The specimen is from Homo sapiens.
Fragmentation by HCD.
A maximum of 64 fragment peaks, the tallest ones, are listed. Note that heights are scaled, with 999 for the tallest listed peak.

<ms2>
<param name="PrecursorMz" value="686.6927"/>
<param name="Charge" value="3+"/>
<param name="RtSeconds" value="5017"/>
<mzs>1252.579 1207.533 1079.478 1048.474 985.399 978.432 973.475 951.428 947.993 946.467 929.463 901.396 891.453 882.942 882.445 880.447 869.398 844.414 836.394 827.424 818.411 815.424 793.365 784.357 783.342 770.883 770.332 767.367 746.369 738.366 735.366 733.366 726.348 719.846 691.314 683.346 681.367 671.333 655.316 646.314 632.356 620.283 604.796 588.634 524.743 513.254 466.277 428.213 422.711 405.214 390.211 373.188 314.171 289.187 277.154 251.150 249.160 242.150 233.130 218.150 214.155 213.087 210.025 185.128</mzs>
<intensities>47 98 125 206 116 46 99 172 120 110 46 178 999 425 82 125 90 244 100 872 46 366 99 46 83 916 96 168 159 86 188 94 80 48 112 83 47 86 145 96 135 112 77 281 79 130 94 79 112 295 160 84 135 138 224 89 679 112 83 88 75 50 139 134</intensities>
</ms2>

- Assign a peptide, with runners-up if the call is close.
  YLQIAQRPDEPDTLEAAK, 99%

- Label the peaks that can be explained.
  185.128: internal-IA | 213.087: internal-PD | 214.155: internal-LQ-CO | 218.150: y2 | 242.150: internal-LQ | 249.160: a2 | 277.154: b2 | 289.187: y3 | 314.171: internal-LEA | 405.214: b3 | 632.356: y6 | 671.333: y12^2 | 726.348: y13-H2O^2 | 735.366: y13^2 | 770.883: y14^2 | 818.411: y15-H2O^2 | 827.424: y15^2 | 882.445: y16-H2O^2 | 882.942: y16-NH3^2 | 891.453: y16^2 | 947.993: y17^2 | 973.475: y9